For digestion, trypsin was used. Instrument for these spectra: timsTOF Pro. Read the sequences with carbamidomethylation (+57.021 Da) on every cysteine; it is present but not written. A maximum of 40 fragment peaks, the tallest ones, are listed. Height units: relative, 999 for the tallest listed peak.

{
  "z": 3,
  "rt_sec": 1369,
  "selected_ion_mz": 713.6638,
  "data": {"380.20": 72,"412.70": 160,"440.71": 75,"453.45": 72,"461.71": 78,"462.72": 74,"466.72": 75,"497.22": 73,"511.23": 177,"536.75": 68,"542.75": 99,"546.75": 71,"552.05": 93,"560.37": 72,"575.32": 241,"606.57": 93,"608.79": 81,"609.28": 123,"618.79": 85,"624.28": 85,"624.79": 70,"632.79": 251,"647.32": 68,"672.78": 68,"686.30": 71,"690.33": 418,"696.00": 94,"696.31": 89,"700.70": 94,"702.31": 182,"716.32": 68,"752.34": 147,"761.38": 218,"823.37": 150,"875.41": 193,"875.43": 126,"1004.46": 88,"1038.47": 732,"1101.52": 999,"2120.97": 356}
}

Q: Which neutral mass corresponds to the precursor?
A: Using (m/z − 1.00728) × 3, the mass is 2137.970 Da.

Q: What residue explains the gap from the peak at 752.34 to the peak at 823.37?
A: A residue mass of 71.04, that of alanine (A), matches the observed gap of 71.03.

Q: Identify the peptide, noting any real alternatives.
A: YREVM(+15.99)GATNPENADEGTIR
Assignment confidence: near certain, 99%
Competing matches: nothing close

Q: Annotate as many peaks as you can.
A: 575.32 y5, 690.33 y6, 761.38 y7, 875.43 y8, 1004.46 y9, 1101.52 y10, 752.34 b6, 823.37 b7, 462.72 b8++, 1038.47 b9, 632.79 b11++, 542.75 y10-NH3++, 511.23 b9-NH3++, 624.28 b11-NH3++, 716.32 b13-H2O++